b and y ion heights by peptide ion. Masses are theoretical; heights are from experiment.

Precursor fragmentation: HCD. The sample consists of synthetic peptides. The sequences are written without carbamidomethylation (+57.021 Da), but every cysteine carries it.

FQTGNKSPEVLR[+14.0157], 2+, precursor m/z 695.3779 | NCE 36
189.1346 45 y1
276.1343 53 b2
302.2187 4 y2
377.1819 5 b3
401.2871 11 y3
557.8144 26 y10^2+
627.3824 82 y5
714.4145 100 y6
763.3734 4 b7
842.5094 22 y7
956.5524 12 y8
1013.5738 49 y9
1114.6215 80 y10

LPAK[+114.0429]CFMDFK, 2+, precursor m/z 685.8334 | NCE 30
147.1128 11 y1
211.1441 6 b2
282.1812 2 b3
294.1812 36 y2
409.2082 5 y3
524.3191 6 b4
540.2487 3 y4
545.2465 3 y7^2+
580.7650 5 y8^2+
629.2914 100 y9^2+
684.3497 2 b5
687.3171 4 y5
831.4182 3 b6
847.3477 12 y6
962.4587 2 b7
1077.4856 15 b8
1089.4856 9 y7
1160.5227 17 y8
1224.5540 4 b9
1257.5754 6 y9

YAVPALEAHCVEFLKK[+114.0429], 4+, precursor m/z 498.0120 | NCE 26
235.1077 42 b2
261.1557 3 y1
334.1761 9 b3
389.2507 2 y2
502.2660 2 b5
502.3347 2 y3
519.2761 2 y7^2+
552.6240 100 y13^3+
585.6468 13 y14^3+
587.8055 1 y8^2+
623.3240 3 y9^2+
649.4032 4 y4
687.8453 3 y10^2+
744.3926 10 b7
778.4457 4 y5
779.9059 10 y12^2+
828.4323 8 y13^2+
877.5142 2 y6
1037.5448 1 y7

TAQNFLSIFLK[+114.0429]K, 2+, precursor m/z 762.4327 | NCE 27
147.1128 16 y1
173.0921 15 b2
301.1506 18 b3
389.2507 32 y2
415.1936 19 b4
502.3347 24 y3
555.3395 1 y8^2+
562.2620 32 b5
649.4032 52 y4
675.3461 13 b6
676.3903 39 y10^2+
711.9088 10 y11^2+
849.5193 100 y6
875.4622 3 b8
962.6033 85 y7
1022.5306 4 b9
1109.6718 38 y8
1135.6146 2 b10
1223.7147 51 y9
1351.7732 8 y10
1377.7526 5 b11

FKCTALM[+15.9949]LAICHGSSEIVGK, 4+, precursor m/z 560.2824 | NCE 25
147.1128 5 y1
204.1343 11 y2
276.1707 7 b2
303.2027 5 y3
304.6467 4 b5^2+
361.1887 5 b6^2+
388.7111 2 y8^2+
396.2010 2 y11^3+
416.2867 2 y4
419.8800 1 y12^3+
434.7064 23 b7^2+
436.2013 2 b3
457.2405 3 y9^2+
457.5747 6 y13^3+
491.2484 6 b8^2+
506.5865 17 y14^3+
507.2455 8 b13^3+
526.7670 3 b9^2+
537.2490 21 b4
544.2812 61 y15^3+
593.7979 47 y11^2+
608.2861 22 b5
629.3165 82 y12^2+
632.3614 2 y6
654.9864 7 y18^3+
685.8585 100 y13^2+
697.6847 5 y19^3+
698.0057 10 b19^3+
719.3934 4 y7
721.3702 18 b6
759.3762 58 y14^2+
760.3646 23 b13^2+
776.4149 10 y8
815.9182 6 y15^2+
851.4368 1 y16^2+
868.4056 15 b7
911.9178 2 b16^2+
913.4738 5 y9
968.4599 1 b17^2+
981.4896 1 b8
1073.5044 2 y10

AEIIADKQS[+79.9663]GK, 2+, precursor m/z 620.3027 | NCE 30
147.1128 7 y1
201.0870 75 b2
204.1343 9 y2
314.1711 100 b3
427.2551 20 b4
463.7208 22 y8^2+
498.2922 6 b5
520.2628 22 y9^2+
584.7841 5 y10^2+
613.3192 5 b6
627.2862 12 y5
742.3131 23 y6
813.3502 73 y7
926.4343 54 y8
1039.5183 14 y9

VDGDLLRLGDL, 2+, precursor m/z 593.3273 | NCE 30
132.1019 27 y1
215.1026 60 b2
247.1288 14 y2
272.1241 8 b3
304.1503 4 y3
385.2138 2 b7^2+
387.1510 19 b4
417.2344 8 y4
500.2351 5 b5
573.3355 48 y5
686.4196 62 y6
769.4203 18 b7
799.5036 48 y7
882.5043 7 b8
914.5306 16 y8
939.5258 9 b9
971.5520 100 y9
1054.5527 14 b10
1086.5790 82 y10

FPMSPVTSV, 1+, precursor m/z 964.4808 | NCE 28
245.1284 16 b2
306.1660 17 y3
376.1689 8 b3
463.2010 51 b4
502.2871 100 y5
560.2537 9 b5
589.3192 30 y6
659.3221 49 b6
760.3698 18 b7
817.4124 17 y8
847.4019 10 b8

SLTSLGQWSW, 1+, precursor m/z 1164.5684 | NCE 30
201.1234 100 b2
292.1292 39 y2
302.1711 59 b3
389.2031 43 b4
502.2871 60 b5
687.3672 47 b7
873.4465 79 b8

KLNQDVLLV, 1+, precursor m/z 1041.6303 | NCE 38
242.1863 17 b2
356.2292 41 b3
484.2878 27 b4
599.3148 100 b5
698.3832 38 b6
811.4672 17 b7

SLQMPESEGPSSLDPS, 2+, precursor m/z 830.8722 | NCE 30
201.1234 10 b2
203.1026 100 y2
318.1296 14 y3
329.1819 34 b3
460.2224 8 b4
686.3178 4 b6
702.3304 4 y7
759.3519 6 y8
902.3924 5 b8
959.4139 3 b9
975.4266 1 y10
1201.5219 9 y12
1230.5306 1 b12

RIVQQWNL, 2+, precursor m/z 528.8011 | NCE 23
132.1019 14 y1
246.1448 34 y2
249.1634 2 b4^2+
270.1924 6 b2
313.1927 7 b5^2+
369.2609 35 b3
406.2323 20 b6^2+
432.2242 13 y3
463.2538 24 b7^2+
497.3195 38 b4
560.2827 6 y4
625.3780 100 b5
688.3413 4 y5
811.4573 73 b6
925.5002 27 b7